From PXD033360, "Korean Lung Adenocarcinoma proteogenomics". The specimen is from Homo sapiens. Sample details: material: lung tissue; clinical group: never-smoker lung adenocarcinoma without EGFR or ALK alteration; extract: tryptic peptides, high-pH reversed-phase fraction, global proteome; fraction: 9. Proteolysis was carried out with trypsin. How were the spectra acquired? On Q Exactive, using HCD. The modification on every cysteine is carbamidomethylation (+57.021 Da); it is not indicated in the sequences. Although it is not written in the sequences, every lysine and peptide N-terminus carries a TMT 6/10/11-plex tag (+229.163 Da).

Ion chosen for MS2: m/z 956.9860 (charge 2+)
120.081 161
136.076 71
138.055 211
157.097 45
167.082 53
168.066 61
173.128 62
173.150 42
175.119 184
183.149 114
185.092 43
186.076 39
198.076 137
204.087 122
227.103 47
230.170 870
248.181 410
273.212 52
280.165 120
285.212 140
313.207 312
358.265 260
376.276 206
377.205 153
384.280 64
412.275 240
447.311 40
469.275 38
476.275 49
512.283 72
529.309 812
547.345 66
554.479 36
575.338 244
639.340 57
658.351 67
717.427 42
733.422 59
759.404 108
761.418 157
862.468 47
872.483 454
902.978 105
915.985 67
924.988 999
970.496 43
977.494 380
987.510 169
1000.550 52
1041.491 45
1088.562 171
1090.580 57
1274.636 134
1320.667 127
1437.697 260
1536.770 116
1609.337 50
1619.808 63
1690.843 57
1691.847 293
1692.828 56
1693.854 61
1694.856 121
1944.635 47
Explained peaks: 175.119 = y1 +R; 529.309 = y5; 658.351 = y6 +E; 759.404 = y7 +T; 872.483 = y8 +I; 987.510 = y9 +D; 1088.562 = y10 +T; 1274.636 = y11 +W; 1437.697 = y12 +Y; 1536.770 = y13 +V; 377.205 = b1 +M(ox); 476.275 = b2 +V; 639.340 = b3 +Y; 1041.491 = b6 +WTD; 512.283 = y5-NH3; 412.275 = b2-CH4SO; 575.338 = b3-CH4SO; 761.418 = b4-CH4SO; 862.468 = b5-CH4SO; 977.494 = b6-CH4SO; 1090.580 = b7-CH4SO; 1320.667 = b9-CH4SO; 924.988 = parent-CH4SO 2+; 136.076 = immonium Y; 230.170 = whole tag
Best candidate: M(ox)VYWTDITEPSIGR
Confidence: very high, 99%
Modifications: oxidation on M1 | Molecular formula: C83[13C]4H134N19[15N]O26S | Monoisotopic mass: 1911.9603 Da | Intensity explained: 60% | Bonds covered: 10 of 13 | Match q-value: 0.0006 | Protein's organism: Homo sapiens | Observed mass: 1911.957 Da